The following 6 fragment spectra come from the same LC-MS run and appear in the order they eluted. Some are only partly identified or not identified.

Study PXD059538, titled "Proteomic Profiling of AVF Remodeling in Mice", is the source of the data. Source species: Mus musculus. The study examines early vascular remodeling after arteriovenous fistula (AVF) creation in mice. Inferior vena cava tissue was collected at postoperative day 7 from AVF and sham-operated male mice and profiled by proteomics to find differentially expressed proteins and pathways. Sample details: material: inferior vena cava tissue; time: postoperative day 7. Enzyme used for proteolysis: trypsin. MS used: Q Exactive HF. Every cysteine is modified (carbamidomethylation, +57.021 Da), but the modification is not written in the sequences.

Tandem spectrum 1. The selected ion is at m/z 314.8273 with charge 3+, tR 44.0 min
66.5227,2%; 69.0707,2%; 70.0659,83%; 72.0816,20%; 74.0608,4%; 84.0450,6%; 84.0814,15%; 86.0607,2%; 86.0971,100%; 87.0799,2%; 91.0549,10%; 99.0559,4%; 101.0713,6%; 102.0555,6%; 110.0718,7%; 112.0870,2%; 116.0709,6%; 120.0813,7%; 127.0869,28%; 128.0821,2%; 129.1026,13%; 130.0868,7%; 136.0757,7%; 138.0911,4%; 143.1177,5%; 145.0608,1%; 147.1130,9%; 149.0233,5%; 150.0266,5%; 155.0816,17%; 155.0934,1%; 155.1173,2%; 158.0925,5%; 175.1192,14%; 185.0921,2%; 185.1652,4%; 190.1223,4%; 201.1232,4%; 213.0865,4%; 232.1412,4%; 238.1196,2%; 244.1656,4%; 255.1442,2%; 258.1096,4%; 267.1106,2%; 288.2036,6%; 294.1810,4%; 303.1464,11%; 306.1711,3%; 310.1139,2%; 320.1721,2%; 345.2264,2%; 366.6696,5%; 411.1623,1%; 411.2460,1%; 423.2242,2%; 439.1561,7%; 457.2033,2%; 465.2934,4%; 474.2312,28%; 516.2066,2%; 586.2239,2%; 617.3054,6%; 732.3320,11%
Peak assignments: 147.1130: y1 +K; 74.0608: y1^2; 294.1810: y2 +F; 423.2242: y3 +E; 617.3054: y5 +GH; 732.3320: y6 +D; 366.6696: y6^2; 129.1026: y1-H2O; 130.0868: y1-NH3; 185.0921: PD-CO internal; 213.0865: PD internal; 267.1106: HE internal; 310.1139: DGH internal; 439.1561: DGHE internal; 70.0659: imm P; 84.0450: imm E-H2O; 84.0814: imm K-NH3; 86.0971: imm L/I; 102.0555: imm E; 110.0718: imm H; 120.0813: imm F
Peptide call: LPDGHEFK
How sure: 99%
Lower-ranked matches: none
Mods: none; Elemental formula: C43H63N11O13; Bonds covered: 5 of 7

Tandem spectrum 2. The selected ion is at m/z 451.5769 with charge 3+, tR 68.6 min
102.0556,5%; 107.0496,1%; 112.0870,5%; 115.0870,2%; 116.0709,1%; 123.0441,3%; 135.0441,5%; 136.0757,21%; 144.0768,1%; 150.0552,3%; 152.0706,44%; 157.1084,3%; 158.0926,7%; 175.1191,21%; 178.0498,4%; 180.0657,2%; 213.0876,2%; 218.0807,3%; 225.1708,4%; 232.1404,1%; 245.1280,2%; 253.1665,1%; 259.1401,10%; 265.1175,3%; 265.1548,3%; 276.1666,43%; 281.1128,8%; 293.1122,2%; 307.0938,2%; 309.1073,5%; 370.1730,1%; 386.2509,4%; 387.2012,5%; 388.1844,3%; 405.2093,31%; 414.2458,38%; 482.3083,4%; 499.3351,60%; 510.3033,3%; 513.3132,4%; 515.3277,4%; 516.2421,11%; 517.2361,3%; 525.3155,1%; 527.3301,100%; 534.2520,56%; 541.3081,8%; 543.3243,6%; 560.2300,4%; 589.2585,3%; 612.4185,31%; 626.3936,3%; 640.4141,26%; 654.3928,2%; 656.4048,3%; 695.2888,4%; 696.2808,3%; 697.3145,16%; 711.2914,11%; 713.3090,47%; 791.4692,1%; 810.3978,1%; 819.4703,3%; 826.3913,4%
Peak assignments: 175.1191: y1 +R; 713.3090: y5; 826.3913: y6 +I; 527.3301: b4; 640.4141: b5 +I; 157.1084: y1-H2O; 158.0926: y1-NH3; 695.2888: y5-H2O; 696.2808: y5-NH3; 510.3033: b4-NH3; 499.3351: a4; 612.4185: a5; 414.2458: KER internal; 102.0556: imm E; 112.0870: imm R-NH3; 136.0757: imm Y
Peptide call: IKERIQSCYR
How sure: 55%
Lower-ranked matches: none

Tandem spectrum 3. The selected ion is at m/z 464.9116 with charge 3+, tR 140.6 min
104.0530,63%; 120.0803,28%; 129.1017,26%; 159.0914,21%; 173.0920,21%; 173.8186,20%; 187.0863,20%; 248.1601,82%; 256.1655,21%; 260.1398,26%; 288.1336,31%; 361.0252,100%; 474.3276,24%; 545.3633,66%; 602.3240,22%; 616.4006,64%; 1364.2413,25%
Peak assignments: 248.1601: y2 +TK; 474.3276: y4 +LI; 545.3633: y5 +A; 616.4006: y6 +A; 288.1336: b2 +TW; 129.1017: y1-H2O; 260.1398: a2; 173.0920: TA internal; 256.1655: AAL internal; 104.0530: imm M; 159.0914: imm W
Peptide call: TWTAADMAALITK
How sure: 90%
Lower-ranked matches: none
Mods: none; Elemental formula: C62H101N15O19S; Bonds covered: 5 of 12

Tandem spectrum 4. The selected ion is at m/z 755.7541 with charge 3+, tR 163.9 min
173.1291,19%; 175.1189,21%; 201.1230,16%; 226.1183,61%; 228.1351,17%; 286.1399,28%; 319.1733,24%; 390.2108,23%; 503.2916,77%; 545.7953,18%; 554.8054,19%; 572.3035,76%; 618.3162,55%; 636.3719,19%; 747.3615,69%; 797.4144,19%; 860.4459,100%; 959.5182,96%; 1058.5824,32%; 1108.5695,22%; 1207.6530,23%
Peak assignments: 175.1189: y1 +R; 319.1733: y3 +SG; 390.2108: y4 +A; 503.2916: y5 +I; 618.3162: y6 +D; 747.3615: y7 +E; 860.4459: y8 +L; 959.5182: y9 +V; 1058.5824: y10 +V; 572.3035: b5; 797.4144: b7 +PQ; 554.8054: b10^2 +PTL; 1207.6530: b11 +V; 545.7953: b10-H2O^2; 226.1183: PQ internal; 228.1351: QV internal; 636.3719: PQPTLV internal
Peptide call: KTDQVPQPTLVVVLEDIASGR
How sure: 99%
Lower-ranked matches: none
Mods: none; Elemental formula: C99H169N27O33; Bonds covered: 12 of 20

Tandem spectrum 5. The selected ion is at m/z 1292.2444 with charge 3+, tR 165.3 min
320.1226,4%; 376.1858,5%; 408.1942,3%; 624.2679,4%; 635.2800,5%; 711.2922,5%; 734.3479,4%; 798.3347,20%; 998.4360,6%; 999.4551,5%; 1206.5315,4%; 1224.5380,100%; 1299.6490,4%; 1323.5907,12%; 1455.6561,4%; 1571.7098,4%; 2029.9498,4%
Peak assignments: 408.1942: y3 +CTK; 624.2679: y5 +SE; 711.2922: y6 +S; 798.3347: y7 +S; 998.4360: y9 +SL; 1224.5380: y11 +PE; 1323.5907: y12 +V; 376.1858: b3 +DFL; 635.2800: b5 +QM; 734.3479: b6 +V; 1206.5315: y11-H2O; 320.1226: GFD internal
Peptide call: DFLQMVLDAQHSMNSVGVEGFDMVPESLSSSECTK
How sure: 90%
Lower-ranked matches: none
Mods: only the fixed ones; Elemental formula: C163H256N42O59S4; Bonds covered: 10 of 34

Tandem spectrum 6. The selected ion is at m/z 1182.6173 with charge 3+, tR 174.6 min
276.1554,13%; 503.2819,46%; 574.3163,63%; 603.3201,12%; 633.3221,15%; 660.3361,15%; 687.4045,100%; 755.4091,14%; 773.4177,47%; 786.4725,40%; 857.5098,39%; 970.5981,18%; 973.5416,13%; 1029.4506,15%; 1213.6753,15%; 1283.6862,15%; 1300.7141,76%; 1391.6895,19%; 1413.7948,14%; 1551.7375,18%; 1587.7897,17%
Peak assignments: 276.1554: y2 +EK; 503.2819: y4 +NI; 574.3163: y5 +A; 687.4045: y6 +L; 786.4725: y7 +V; 857.5098: y8 +A; 970.5981: y9 +L; 1213.6753: y11 +NE; 1300.7141: y12 +S; 1413.7948: y13 +L; 660.3361: b7; 773.4177: b8 +L; 973.5416: b10 +SL; 1587.7897: b16; 1283.6862: y12-NH3; 755.4091: b8-H2O
Peptide call: GLASPAYLSLSSEDPVMTALELSNELAVLANIEK
How sure: 90%
Lower-ranked matches: none
Mods: none; Elemental formula: C156H257N37O54S; Bonds covered: 14 of 33